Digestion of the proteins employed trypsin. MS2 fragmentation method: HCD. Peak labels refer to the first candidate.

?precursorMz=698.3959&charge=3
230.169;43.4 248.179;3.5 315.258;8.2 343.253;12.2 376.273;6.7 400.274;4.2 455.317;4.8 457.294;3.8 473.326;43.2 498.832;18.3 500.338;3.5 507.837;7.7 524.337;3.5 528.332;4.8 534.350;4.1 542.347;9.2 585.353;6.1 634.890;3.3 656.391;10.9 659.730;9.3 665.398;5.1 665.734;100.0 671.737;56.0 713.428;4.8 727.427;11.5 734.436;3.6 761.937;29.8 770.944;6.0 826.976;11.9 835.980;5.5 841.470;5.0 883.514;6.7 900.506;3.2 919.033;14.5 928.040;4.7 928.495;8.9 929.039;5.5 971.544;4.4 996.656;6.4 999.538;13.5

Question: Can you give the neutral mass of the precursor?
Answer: Mass (neutral) 2092.166 Da, computed as (m/z − 1.00728) × 3.

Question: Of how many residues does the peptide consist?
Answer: The peptide is 16 residues long.

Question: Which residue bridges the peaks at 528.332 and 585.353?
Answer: Gap 57.021: glycine (G), residue mass 57.021.

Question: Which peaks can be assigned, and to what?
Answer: intact tag 230.17 | a1 315.26 | b1 343.25 | y1 376.27 | b2 400.27 | y2-H2O 455.32 | b3 457.29 | y2 473.33 | y5-H3PO4^2 498.83 | a4 500.34 | b4 528.33 | y6-H3PO4^2 534.35 | y3-H3PO4 542.35 | b5 585.35 | y9-H3PO4^2 634.89 | b6 656.39 | p-H3PO4^3 665.73 | b7 727.43 | y12-H3PO4^2 734.44 | b14-H3PO4^2 761.94 | y15-H3PO4^2 826.98 | b9 841.47 | a10 900.51 | b10 928.50 | a11 971.54 | y5-H3PO4 996.66 | b11 999.54

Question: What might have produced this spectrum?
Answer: (+229.16)-IGGAGAAGGSAPK(+229.16)S(+79.97)PK(+229.16), probability 0.99

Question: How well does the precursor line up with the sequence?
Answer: Error in ppm: +0.4 (calculated m/z 698.3956).

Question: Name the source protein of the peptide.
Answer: Phototropin (PHOT, Q8LPD9), residues 564 to 579.

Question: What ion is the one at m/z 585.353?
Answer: Ion: b5. m/z: 585.353. Corresponds to the first 5 residues (IGGAG), charge 1+.